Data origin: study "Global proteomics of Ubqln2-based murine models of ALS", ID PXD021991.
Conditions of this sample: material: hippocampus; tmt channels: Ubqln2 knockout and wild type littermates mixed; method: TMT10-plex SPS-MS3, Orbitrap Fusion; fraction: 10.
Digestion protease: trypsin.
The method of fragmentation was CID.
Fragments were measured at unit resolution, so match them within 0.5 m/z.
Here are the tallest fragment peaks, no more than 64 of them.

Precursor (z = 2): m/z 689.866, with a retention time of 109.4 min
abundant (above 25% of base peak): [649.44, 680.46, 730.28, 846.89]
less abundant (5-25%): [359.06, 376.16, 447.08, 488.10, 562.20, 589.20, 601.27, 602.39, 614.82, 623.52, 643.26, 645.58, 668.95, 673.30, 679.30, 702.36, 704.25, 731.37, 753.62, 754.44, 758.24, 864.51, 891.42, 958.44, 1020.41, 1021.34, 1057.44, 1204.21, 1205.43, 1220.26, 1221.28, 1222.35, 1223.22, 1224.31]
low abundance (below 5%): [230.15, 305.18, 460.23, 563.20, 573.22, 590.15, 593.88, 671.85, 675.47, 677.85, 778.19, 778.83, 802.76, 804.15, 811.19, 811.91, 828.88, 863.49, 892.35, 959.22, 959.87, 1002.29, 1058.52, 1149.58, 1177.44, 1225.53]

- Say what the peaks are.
  649.44 y5, 891.42 y7, 1020.41 y8, 359.06 b1, 488.10 b2, 601.27 b3, 730.28 b4, 958.44 b6, 1057.44 b7, 460.23 a2, 573.22 a3, 702.36 a4, 680.46 prec-H2O^2, 602.39 b3+i, 731.37 b4+i, 892.35 y7+i, 1021.34 y8+i, 1058.52 b7+i

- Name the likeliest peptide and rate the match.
  - [TMT6plex]-EELEPMVFR: 0.99

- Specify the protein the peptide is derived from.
  Prolyl endopeptidase (Prep, Q9QUR6, Mus musculus), residues 415 to 423.

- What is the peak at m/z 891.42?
  m/z 891.42 is identified as y7, representing the last 7 residues (LEPMVFR), charge 1+.

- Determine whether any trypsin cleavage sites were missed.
  No, none.